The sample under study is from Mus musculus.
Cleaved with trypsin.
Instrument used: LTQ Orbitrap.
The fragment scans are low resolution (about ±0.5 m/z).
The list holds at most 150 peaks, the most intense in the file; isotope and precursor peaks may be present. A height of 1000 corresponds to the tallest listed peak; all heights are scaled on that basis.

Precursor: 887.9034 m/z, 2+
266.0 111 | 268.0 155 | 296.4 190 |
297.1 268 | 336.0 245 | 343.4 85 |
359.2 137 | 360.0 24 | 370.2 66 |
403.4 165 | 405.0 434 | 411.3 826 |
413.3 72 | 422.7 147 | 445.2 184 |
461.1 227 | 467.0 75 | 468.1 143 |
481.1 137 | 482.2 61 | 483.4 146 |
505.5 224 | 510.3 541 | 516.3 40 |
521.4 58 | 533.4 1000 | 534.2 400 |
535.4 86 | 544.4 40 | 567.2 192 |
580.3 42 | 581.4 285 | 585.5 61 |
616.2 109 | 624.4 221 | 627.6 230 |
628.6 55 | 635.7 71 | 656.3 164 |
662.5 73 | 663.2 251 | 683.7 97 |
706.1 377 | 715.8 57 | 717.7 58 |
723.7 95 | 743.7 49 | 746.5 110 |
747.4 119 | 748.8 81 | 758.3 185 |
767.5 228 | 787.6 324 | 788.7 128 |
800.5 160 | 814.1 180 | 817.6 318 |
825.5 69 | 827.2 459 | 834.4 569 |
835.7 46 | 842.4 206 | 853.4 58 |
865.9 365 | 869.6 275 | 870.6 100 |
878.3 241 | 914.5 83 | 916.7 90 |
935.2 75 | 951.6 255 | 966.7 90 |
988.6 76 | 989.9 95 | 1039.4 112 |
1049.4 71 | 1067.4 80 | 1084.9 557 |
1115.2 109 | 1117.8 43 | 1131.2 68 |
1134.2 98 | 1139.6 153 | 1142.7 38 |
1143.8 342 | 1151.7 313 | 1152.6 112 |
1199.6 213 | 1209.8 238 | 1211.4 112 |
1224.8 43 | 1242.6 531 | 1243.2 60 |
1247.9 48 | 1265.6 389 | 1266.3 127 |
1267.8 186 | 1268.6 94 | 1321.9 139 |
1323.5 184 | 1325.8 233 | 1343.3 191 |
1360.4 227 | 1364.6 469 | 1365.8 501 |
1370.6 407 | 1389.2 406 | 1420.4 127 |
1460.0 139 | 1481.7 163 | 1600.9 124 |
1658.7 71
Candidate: (+57.02)-THDVGGYYYEKTER, probability 0.75
Neutral mass: 1773.792 Da
Interpreted peaks: 296.4 b2; 405.0 y3; 411.3 b3; 510.3 b4; 516.3 y4-NH3; 533.4 y4; 534.2 y4 iso1; 567.2 b5; 624.4 b6; 662.5 y5; 787.6 b7; 788.7 b7 iso1; 825.5 y6; 988.6 y7; 1151.7 y8; 1152.6 y8 iso1; 1242.6 b10; 1265.6 y10; 1364.6 y11; 1365.8 y11 iso1; 1370.6 b11; 1600.9 b13